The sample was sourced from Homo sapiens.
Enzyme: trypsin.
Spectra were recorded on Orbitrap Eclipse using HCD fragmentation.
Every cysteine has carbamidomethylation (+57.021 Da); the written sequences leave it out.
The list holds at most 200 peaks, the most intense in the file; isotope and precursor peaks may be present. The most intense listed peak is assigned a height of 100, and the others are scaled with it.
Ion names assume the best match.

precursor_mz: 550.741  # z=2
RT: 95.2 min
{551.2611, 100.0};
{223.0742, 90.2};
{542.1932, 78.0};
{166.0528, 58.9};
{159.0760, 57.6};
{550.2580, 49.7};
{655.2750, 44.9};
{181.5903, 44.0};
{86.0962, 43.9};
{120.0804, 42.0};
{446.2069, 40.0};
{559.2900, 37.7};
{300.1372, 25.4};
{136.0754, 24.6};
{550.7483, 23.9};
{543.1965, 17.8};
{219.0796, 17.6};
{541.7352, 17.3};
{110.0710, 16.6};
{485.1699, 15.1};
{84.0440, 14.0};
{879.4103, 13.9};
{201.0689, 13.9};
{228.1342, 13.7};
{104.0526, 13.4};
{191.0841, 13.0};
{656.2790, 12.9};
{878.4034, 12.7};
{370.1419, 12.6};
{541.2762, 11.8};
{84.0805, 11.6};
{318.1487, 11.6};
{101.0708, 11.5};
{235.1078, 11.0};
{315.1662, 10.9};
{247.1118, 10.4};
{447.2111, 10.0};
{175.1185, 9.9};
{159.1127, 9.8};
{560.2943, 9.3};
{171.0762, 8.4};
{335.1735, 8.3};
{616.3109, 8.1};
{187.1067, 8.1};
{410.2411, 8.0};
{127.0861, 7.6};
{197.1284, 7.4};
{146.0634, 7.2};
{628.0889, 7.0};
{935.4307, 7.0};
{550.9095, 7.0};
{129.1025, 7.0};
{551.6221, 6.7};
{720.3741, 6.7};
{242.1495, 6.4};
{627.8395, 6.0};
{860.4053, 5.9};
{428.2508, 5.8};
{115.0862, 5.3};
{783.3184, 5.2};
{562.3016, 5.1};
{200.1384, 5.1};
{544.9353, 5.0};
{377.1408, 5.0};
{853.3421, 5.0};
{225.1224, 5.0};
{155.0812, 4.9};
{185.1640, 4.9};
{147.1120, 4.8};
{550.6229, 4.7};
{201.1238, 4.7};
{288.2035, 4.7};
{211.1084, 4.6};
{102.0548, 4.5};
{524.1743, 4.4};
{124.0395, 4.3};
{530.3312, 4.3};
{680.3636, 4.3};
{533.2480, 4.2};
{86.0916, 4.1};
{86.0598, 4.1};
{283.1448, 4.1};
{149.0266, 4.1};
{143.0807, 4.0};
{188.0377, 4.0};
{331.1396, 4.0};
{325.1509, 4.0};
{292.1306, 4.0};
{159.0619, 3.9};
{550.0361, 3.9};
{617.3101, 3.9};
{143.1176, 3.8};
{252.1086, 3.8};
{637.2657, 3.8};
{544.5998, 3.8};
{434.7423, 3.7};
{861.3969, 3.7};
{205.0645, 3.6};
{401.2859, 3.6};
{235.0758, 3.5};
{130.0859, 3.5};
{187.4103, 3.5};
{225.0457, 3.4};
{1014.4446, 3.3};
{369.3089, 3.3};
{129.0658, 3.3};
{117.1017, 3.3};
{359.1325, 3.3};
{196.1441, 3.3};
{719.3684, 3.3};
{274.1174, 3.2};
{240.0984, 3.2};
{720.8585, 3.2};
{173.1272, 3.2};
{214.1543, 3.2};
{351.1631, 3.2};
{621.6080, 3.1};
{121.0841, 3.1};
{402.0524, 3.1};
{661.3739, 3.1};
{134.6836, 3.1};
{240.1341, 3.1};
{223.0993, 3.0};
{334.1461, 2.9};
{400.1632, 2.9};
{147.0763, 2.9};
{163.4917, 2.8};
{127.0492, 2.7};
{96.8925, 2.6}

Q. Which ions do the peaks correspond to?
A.
imm. Q-NH3 84.0440
imm. L/I 86.0962
imm. Q 101.0708
y1-CH4SO 102.0548
imm. M 104.0526
imm. F 120.0804
imm. F isotope 121.0841
y2-CH4SO 159.0760
int SV-CO 159.1127
y1 166.0528
int SV 187.1067
a2 191.0841
int VQ-CO 200.1384
b2-H2O 201.0689
y2-H2O 205.0645
int QL-CO 214.1543
b2 219.0796
y2 223.0742
int VQ 228.1342
int QL 242.1495
b3-H2O 300.1372
int SVQ 315.1662
b3 318.1487
y3 370.1419
int SVQL 428.2508
b4 446.2069
b4 isotope 447.2111
y4 485.1699
b5-H2O 541.2762
parent-H2O 2+ 541.7352
y5 542.1932
y5 isotope 543.1965
b5 559.2900
b5 isotope 560.2943
b6 616.3109
b6 isotope 617.3101
y6 655.2750
y6 isotope 656.2790
b8 878.4034
b8 isotope 879.4103
b9 935.4307

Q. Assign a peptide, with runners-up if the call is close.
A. MSVQLGN[+0.9840]FGM[+15.9949]
Reliability: secure, 99%

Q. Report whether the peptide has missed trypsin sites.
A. No missed sites.

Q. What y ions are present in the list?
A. y1, y2, y3, y4, y5 and y6.